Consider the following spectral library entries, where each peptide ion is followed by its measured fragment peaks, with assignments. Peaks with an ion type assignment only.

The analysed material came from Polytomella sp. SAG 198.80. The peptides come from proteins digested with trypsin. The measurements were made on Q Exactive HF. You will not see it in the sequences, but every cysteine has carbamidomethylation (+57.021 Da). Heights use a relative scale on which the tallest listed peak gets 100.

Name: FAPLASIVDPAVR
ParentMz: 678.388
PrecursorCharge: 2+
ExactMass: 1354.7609
mass: [120.081, 175.119, 183.149, 211.144, 219.112, 282.181, 316.166, 369.215, 425.250, 442.277, 557.301, 656.376, 769.455, 856.486, 909.510, 927.525, 1040.604, 1137.655]
rel_int: [5, 5, 10, 7, 1, 8, 2, 4, 4, 82, 8, 18, 14, 64, 5, 100, 31, 17]
label: ["immonium F", "y1", "internal PL-CO", "internal PL", "b2", "internal APL", "b3", "internal PLAS", "y4-NH3", "y4", "y5", "y6", "y7", "y8", "y9-H2O", "y9", "y10", "y11"]
Reliability: 0.99

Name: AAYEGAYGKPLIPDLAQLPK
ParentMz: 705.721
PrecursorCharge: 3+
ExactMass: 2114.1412
mass: [129.102, 136.076, 244.165, 306.144, 313.187, 324.228, 326.170, 349.190, 350.135, 357.249, 397.210, 441.259, 452.324, 525.268, 556.344, 563.244, 638.353, 669.429, 726.314, 784.461, 881.509, 1204.728]
rel_int: [7, 15, 10, 4, 3, 4, 6, 3, 4, 3, 5, 12, 3, 18, 7, 6, 28, 17, 4, 18, 100, 82]
label: ["y1-H2O", "immonium Y", "y2", "b3", "internal LAQ", "internal PLI", "internal IPD", "internal YGK", "internal YEG", "y3", "internal PDLA", "y8 2+", "internal KPLI", "internal PDLAQ", "y5", "b6", "internal PDLAQL", "y6", "b7", "y7", "y8", "y11"]
Reliability: 0.99

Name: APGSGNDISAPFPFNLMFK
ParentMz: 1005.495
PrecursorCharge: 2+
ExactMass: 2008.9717
mass: [120.081, 129.102, 130.086, 141.103, 147.113, 155.081, 200.138, 201.124, 217.134, 226.118, 228.134, 242.113, 245.128, 294.182, 359.171, 413.176, 425.222, 472.256, 528.205, 538.301, 582.219, 599.245, 603.296, 652.342, 799.355, 870.392, 896.459, 1114.511, 1140.583, 1298.671]
rel_int: [4, 4, 1, 2, 3, 2, 2, 2, 2, 3, 4, 2, 5, 7, 15, 12, 6, 10, 18, 12, 10, 11, 11, 13, 15, 22, 89, 39, 100, 47]
label: ["immonium F", "y1-H2O", "y1-NH3", "a2", "y1", "internal PG", "internal NL-CO", "internal IS", "internal PF-CO", "b3", "internal NL", "internal PGS", "internal PF", "y2", "internal PFN", "internal PGSGN", "y3", "internal PFNL", "internal PGSGND", "y4", "b7-NH3", "b7", "internal PFNLM", "y5", "b9", "b10", "y7", "b12", "y9", "y11"]
Reliability: 0.99

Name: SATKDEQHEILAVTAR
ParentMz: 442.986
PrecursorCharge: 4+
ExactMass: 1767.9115
mass: [110.072, 175.119, 246.157, 347.204, 446.271, 449.206, 499.297, 504.724, 513.727, 517.307, 570.271, 612.383, 760.346]
rel_int: [5, 11, 5, 45, 17, 28, 4, 10, 100, 11, 29, 4, 10]
label: ["immonium H", "y1", "y2", "y3", "y4", "b8 2+", "y5-H2O", "b9-H2O 2+", "b9 2+", "y5", "b10 2+", "y6-H2O", "b7"]
Reliability: 0.99

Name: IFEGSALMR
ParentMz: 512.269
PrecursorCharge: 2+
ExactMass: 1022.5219
mass: [120.081, 175.119, 233.165, 249.123, 261.160, 277.119, 289.132, 306.159, 334.138, 402.216, 419.243, 490.278, 577.311, 634.333, 745.364, 763.377, 910.447]
rel_int: [15, 5, 10, 2, 3, 2, 2, 2, 1, 1, 1, 3, 3, 54, 16, 100, 64]
label: ["immonium F", "y1", "a2", "internal FE-CO", "b2", "internal FE", "y2-NH3", "y2", "internal FEG", "y3-NH3", "y3", "y4", "y5", "y6", "y7-H2O", "y7", "y8"]
Reliability: 0.99